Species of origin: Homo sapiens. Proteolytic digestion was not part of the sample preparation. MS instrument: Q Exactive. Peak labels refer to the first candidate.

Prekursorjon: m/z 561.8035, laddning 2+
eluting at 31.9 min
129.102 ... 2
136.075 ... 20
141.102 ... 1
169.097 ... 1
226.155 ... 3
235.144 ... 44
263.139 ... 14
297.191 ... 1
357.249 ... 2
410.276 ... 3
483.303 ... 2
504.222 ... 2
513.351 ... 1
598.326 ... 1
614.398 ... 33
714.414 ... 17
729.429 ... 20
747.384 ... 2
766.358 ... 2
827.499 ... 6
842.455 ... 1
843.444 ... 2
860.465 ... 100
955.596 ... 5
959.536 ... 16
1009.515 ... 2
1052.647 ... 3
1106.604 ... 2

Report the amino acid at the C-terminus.
L/I, that is, leucine or isoleucine.

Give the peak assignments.
357.249  y3 +PKL
513.351  y4 +R
614.398  y5 +T
729.429  y6 +D
860.465  y7 +M
959.536  y8 +V
263.139  b2 +YV
766.358  b6
842.455  y7-H2O
843.444  y7-NH3
235.144  a2
226.155  int(PK)
483.303  int(TRPK)
504.222  int(MDTR)
136.075  Y immonium

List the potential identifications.
YVMDTRPKL
Reliability: secure, 99%

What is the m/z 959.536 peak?
The ion observed at m/z 959.536 is y8. It represents the last 8 residues (VMDTRPKL), charge 1+.

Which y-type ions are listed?
y3, y4, y5, y6, y7 and y8.

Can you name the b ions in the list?
b2 and b6.